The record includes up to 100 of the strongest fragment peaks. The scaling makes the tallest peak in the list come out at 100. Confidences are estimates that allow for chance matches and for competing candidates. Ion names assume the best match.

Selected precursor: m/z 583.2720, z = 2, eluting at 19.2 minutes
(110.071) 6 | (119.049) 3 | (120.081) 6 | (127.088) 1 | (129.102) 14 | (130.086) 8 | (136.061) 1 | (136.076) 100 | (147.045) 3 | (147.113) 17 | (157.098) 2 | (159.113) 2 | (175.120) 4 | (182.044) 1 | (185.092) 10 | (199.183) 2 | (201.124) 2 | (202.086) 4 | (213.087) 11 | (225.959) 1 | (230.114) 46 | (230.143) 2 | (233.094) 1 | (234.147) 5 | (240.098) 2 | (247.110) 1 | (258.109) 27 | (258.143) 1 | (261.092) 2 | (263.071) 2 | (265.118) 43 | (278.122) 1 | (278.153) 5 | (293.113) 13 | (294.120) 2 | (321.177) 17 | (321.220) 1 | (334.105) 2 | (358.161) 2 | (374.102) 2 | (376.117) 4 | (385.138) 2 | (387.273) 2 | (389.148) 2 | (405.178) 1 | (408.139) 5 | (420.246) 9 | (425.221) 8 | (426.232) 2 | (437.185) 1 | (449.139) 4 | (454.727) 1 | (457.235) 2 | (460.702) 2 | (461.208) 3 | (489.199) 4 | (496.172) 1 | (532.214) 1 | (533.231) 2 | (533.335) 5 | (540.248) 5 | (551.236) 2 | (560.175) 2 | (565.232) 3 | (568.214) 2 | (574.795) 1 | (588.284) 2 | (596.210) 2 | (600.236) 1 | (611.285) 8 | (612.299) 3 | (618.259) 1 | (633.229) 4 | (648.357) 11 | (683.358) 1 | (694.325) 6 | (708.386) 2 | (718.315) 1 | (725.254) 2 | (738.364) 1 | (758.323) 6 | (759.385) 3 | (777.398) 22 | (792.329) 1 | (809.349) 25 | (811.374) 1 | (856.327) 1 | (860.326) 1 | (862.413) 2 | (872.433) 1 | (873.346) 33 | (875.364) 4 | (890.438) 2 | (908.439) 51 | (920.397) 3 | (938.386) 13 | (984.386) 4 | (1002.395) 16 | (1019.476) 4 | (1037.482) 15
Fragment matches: y1-H2O = 129.10, y1-NH3 = 130.09, y1 = 147.11, a2 = 230.11, y2 = 234.15, b2-H2O = 240.10, b2 = 258.11, y3 = 321.18, internal EDL = 358.16, internal MED = 376.12, b3 = 389.15, y4 = 420.25, y8²⁺ = 454.73, internal MEDL = 489.20, y5 = 533.34, y6 = 648.36, y7-H2O = 759.39, y7 = 777.40, y8-H2O = 890.44, y8 = 908.44, y9-H2O = 1019.48, y9 = 1037.48
Possible peptides:
- [Carbamidomethyl]-AEMEDLVSSK (prob. 80%)
Measured neutral mass: 1164.529 Da

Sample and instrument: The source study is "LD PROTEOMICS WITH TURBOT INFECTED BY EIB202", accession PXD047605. In terms of species, the sample is from Scophthalmus maximus. The sample: material: liver lipid droplets; time: 48 hours post-injection; treatment: PBS injection (control). The proteins were cleaved with trypsin. Fragmentation: HCD; instrument: Q Exactive HF.